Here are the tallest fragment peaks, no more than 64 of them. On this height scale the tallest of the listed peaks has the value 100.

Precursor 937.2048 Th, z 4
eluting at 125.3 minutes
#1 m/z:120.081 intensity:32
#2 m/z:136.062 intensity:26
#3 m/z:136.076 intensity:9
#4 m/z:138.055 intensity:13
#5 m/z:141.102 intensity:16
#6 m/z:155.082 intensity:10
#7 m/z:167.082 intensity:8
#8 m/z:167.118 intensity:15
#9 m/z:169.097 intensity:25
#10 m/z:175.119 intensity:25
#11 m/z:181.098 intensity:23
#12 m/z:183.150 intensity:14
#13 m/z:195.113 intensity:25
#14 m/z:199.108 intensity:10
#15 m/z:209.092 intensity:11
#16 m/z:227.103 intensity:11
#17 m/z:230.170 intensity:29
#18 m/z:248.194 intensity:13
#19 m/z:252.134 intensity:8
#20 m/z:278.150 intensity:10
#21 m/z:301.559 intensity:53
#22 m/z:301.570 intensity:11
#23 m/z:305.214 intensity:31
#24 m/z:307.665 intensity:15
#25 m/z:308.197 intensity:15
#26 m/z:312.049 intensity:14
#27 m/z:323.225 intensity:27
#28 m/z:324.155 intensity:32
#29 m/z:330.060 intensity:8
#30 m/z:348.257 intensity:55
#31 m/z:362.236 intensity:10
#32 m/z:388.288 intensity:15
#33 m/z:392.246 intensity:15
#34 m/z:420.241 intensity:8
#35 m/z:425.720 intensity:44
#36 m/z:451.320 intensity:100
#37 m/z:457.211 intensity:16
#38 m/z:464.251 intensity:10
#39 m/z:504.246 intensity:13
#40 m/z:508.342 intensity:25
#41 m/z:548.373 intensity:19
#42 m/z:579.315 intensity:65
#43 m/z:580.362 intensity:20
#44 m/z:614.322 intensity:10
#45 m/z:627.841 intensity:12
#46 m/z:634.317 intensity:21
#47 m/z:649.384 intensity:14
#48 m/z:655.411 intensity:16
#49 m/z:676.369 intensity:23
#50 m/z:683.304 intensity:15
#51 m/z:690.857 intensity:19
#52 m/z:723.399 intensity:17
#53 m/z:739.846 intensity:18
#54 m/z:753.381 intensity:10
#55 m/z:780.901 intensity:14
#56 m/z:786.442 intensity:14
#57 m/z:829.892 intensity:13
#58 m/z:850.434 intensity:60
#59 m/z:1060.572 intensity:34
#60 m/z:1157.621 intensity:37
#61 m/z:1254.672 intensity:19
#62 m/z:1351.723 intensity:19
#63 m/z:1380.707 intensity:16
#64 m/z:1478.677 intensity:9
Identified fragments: 175.12 -> y1; 753.38 -> y6; 850.43 -> y7; 425.72 -> y7++; 1060.57 -> y9; 1157.62 -> y10; 579.32 -> y10++; 1254.67 -> y11; 627.84 -> y11++; 1351.72 -> y12; 676.37 -> y12++; 362.24 -> b1; 649.38 -> b4; 786.44 -> b5; 683.30 -> b10++; 1478.68 -> b11; 739.85 -> b11++; 634.32 -> b10-H3PO4++; 1380.71 -> b11-H3PO4; 690.86 -> b11-H3PO4++; 829.89 -> b13-H3PO4++; 308.20 -> int(PPL); 324.16 -> int(PPE); 120.08 -> imm. F; 305.21 -> whole tag
Proposed peptide: (tmtpro)-GSSIHS(ph)GPEELPT(ph)PPEPAFPPPPLPPWASHR
ID confidence: good, 90%
Next best: none close
Elemental formula: C160[13C]7H248N40[15N]2O52P2
Calculated monoisotopic mass: 3744.7704 Da
Precursor error: +5.3 ppm
Bonds covered: 12 of 30
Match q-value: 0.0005
From protein: Rab11 family-interacting protein 5 (Rab11fip5, Q6ZQ33)
Measured neutral mass: 3744.790 Da

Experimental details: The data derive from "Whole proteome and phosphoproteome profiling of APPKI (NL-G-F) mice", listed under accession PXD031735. The sample material stems from Mus musculus. The sample: material: brain. Proteolytic enzyme: trypsin. The instrument in this experiment was Q Exactive HF; ions were fragmented by HCD.